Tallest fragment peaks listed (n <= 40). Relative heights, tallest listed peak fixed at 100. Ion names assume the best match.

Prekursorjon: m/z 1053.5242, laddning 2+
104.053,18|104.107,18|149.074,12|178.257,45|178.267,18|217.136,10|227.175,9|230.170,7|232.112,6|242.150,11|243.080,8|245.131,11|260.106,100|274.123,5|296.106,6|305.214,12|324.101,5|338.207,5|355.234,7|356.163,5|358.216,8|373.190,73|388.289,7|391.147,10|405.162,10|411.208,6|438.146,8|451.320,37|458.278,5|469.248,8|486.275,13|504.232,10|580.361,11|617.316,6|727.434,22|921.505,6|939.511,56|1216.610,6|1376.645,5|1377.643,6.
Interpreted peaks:
mz,ion
451.320,y1
580.361,y2
727.434,y3
939.511,y5
1216.610,y7
1376.645,y8
260.106,b2
373.190,b3
486.275,b4
617.316,b5
921.505,y5-H2O
243.080,b2-NH3
356.163,b3-NH3
469.248,b4-NH3
232.112,a2
458.278,a4
217.136,internal-IM-CO
227.175,internal-LI
242.150,internal-QL
245.131,internal-IM
274.123,internal-LC[+57.0215]
296.106,internal-C[+57.0215]Y-CO
324.101,internal-C[+57.0215]Y
355.234,internal-QLI
358.216,internal-LIM
405.162,internal-MLC[+57.0215]
438.146,internal-C[+57.0215]YN
104.053,M immonium
305.214,cleaved tag
1377.643,y8 iso1
Candidate sequences: {"MQLIMLC[+57.0215]YNPDFEK[+304.2071]": "99%"}
Modified residues: carbamidomethylation on C7 and a TMTpro tag on K14 | Theoretical neutral mass: 2105.0320 Da | Share of listed intensity explained: 78% | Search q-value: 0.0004 | Protein: Glutathione S-transferase Mu 1 (Gstm1, P10649) | Neutral mass: 2105.034 Da | Residues the ladder does not order: M1-Q2, Y8-N9, P10-D11

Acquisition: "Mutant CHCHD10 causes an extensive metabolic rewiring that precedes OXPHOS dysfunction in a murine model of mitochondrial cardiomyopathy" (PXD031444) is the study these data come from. organism=Mus musculus. Proteins were cut into peptides with trypsin. Fragmentation was carried out by HCD, with Orbitrap Fusion Lumos as the instrument.